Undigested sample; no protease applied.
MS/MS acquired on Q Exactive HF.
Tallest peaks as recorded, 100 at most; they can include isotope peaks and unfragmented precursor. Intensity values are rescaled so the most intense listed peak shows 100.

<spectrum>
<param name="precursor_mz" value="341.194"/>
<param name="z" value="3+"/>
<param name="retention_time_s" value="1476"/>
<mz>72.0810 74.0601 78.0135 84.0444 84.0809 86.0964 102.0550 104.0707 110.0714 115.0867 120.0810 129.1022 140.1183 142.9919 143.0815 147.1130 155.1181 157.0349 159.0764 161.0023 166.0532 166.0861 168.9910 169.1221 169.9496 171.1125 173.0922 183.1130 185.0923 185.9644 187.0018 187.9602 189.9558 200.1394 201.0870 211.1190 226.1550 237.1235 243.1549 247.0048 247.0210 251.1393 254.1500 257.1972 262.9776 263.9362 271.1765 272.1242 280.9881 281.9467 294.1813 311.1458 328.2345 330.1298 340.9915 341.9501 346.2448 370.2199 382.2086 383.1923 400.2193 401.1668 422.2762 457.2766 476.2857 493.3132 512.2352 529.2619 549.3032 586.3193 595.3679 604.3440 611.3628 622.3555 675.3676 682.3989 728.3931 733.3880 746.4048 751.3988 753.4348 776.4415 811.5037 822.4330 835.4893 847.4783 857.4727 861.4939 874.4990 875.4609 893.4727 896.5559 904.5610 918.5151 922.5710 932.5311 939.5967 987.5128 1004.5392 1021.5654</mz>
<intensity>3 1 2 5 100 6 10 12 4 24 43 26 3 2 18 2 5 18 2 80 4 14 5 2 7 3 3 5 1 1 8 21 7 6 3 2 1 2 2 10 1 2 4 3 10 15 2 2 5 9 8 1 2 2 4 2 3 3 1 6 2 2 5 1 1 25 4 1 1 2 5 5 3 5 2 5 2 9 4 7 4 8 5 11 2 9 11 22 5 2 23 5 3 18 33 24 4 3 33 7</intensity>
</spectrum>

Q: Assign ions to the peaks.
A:
166.09  y1 +F
294.18  y2 +K
422.28  y3 +K
493.31  y4 +A
622.36  y5 +E
751.40  y6 +E
251.14  y6^3+
822.43  y7 +A
893.47  y8 +A
200.14  b2 +KA
271.18  b3 +A
400.22  b4 +E
529.26  b5 +E
728.39  b7 +AK
476.29  y4-NH3
604.34  y5-H2O
733.39  y6-H2O
875.46  y8-H2O
183.11  b2-NH3
254.15  b3-NH3
382.21  b4-H2O
383.19  b4-NH3
512.24  b5-NH3
1021.57  precursor
272.12  AAE internal
328.23  AKK internal
330.13  AEE internal
401.17  AAEE internal
457.28  EAKK internal
84.04  Imm-E-H2O
84.08  Imm-K-NH3
102.06  Imm-E
120.08  Imm-F

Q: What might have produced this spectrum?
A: KAAEEAKKF (0.99)